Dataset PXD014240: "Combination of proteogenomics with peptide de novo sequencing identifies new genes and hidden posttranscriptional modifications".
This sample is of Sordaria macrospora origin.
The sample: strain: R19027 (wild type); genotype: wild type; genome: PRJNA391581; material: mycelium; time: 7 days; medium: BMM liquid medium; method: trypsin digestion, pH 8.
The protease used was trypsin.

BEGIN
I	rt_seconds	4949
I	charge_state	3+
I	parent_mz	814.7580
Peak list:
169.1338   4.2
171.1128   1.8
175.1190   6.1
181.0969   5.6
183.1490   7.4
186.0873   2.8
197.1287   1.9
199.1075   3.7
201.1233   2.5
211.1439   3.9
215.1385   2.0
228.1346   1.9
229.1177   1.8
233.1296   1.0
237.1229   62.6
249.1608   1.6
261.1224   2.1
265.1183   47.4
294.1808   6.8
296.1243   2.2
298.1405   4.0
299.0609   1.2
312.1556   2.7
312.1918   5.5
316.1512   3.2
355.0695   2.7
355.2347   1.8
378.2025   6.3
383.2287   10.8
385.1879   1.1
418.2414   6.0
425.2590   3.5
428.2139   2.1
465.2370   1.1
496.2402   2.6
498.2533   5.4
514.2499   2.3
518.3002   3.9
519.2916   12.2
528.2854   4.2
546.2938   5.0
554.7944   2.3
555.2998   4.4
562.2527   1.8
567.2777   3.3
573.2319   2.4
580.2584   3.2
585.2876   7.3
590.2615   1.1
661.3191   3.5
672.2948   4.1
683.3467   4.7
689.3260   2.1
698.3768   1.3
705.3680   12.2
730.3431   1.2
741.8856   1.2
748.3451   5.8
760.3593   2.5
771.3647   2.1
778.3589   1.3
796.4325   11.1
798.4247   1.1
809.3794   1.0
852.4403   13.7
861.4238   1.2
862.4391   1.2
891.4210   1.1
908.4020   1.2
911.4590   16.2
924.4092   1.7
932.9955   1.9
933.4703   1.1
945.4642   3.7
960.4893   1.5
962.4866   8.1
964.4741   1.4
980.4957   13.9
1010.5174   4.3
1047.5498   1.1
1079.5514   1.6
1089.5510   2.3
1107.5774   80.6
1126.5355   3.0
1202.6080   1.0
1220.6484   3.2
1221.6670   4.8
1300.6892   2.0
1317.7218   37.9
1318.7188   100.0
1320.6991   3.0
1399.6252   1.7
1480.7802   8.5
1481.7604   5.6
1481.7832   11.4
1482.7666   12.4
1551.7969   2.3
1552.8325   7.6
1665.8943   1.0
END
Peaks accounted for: y9 = 1107.58 | a2 = 237.12 | b2 = 265.12 | y11 = 1317.72 | y7 = 911.46 | y17-18^2+ = 980.50 | y12 isotope = 1481.78 | y6 = 796.43 | internal PTLA = 383.23 | y12 = 1480.78 | b9 = 962.49 | internal PL-28 = 183.15 | internal PTL-18 = 294.18 | b3 = 378.20 | y1 = 175.12 | internal PT-18 = 181.10 | internal PTL = 312.19 | internal PTLAY = 546.29 | y5 = 683.35 | y8 = 1010.52 | internal PV-28 = 169.13 | internal ISD-18 = 298.14 | internal PL = 211.14 | internal PT = 199.11 | y3 = 425.26 | y10 = 1220.65 | internal ISD = 316.15 | b5 = 580.26 | internal PVD = 312.16 | internal IS = 201.12 | b7-18 = 760.36 | y13 = 1551.80 | y9-18 = 1089.55 | internal YP = 261.12 | internal TL = 215.14 | y11-17 = 1300.69 | internal PV = 197.13 | internal DL = 229.12 | internal PT-28 = 171.11 | b5-18 = 562.25 | b7 = 778.36 | b4 = 465.24 | internal YP-28 = 233.13
ID: TYISDPTLAYPLPVDLEEIHR (0.99)
Molecular formula: C112H172N26O35
Theoretical neutral mass: 2441.2478 Da
Cleavages seen: 16 of 20
Taxon: Sordaria macrospora
Order not fixed by the main ion series: T1-Y2, P6-T7, I19-H20